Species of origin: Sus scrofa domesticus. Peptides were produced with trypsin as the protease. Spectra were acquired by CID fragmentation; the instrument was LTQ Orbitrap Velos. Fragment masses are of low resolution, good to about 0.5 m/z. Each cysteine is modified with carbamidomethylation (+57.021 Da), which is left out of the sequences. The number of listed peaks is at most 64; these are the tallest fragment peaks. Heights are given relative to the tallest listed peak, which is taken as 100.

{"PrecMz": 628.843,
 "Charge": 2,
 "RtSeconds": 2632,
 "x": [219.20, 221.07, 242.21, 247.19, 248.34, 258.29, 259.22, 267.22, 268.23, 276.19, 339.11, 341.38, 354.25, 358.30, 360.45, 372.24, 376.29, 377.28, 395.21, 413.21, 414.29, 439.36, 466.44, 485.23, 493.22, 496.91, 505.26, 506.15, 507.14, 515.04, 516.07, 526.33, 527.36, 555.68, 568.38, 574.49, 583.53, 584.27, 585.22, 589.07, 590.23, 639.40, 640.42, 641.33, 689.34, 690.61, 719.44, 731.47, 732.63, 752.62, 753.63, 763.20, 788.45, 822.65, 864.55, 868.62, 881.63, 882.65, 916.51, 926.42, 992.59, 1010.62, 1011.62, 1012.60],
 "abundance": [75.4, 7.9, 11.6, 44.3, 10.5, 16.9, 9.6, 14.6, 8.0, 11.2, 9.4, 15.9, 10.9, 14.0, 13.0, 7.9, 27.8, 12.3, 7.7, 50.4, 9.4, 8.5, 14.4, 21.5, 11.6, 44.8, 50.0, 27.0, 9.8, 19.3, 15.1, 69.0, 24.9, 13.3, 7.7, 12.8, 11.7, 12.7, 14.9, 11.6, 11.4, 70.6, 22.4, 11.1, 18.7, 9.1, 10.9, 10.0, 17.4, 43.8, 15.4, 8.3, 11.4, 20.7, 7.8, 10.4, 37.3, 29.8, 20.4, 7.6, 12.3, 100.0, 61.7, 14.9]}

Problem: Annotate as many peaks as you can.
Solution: 276.19 -> y2 +EK, 413.21 -> y3 +H, 526.33 -> y4 +I, 639.40 -> y5 +I, 752.62 -> y6 +I, 881.63 -> y7 +E, 1010.62 -> y8 +E, 247.19 -> b2 +FV, 376.29 -> b3 +E, 505.26 -> b4 +E, 731.47 -> b6 +II, 395.21 -> y3-H2O, 864.55 -> y7-NH3, 992.59 -> y8-H2O, 358.30 -> b3-H2O, 219.20 -> a2, 414.29 -> y3 13C, 527.36 -> y4 13C, 640.42 -> y5 13C, 753.63 -> y6 13C, 1011.62 -> y8 13C

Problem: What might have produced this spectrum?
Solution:
- FVEEIIIHEK 90%

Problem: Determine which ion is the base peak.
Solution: For m/z 1010.62, the assignment is y8: the last 8 residues (EEIIIHEK), charge 1+.